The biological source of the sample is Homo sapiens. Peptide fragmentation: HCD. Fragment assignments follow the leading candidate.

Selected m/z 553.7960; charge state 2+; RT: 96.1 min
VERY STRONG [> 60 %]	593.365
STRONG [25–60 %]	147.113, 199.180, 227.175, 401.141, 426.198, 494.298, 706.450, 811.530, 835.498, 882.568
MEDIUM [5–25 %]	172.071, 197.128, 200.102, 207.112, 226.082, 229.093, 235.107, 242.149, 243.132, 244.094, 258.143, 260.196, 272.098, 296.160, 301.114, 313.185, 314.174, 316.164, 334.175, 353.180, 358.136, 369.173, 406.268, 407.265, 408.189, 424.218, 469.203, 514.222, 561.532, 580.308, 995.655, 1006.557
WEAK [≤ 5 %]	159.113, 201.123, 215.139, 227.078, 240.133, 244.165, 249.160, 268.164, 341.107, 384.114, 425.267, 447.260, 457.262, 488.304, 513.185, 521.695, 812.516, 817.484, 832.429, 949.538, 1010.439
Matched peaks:
  593.365 y5
  494.298 y4
  706.450 y6
  401.141 b4
  835.498 y7
  147.113 y1
  260.196 y2
  407.265 y3
  272.098 b3
  235.107 SF internal
  244.094 NE internal
  1006.557 y9
  301.114 GNE internal
  172.071 GN internal
  243.132 EI internal
  226.082 NE-H2O internal
  316.164 VSF-H2O internal
  514.222 b5
  334.175 VSF internal
  207.112 SF-CO internal
  215.139 EI-CO internal
  384.114 b4-NH3
  949.538 y8
  447.260 IVSF internal
  817.484 y7-H2O
Candidate peptides:
  (+43.01)-GGNEIVSFLK (confident, 99%)
Elemental formula: C49H79N13O16; Error: +0.6 ppm; Intensity explained: 50%; From protein: Dolichol-phosphate mannosyltransferase subunit 1 (DPM1, O60762); Neutral mass: 1105.577 Da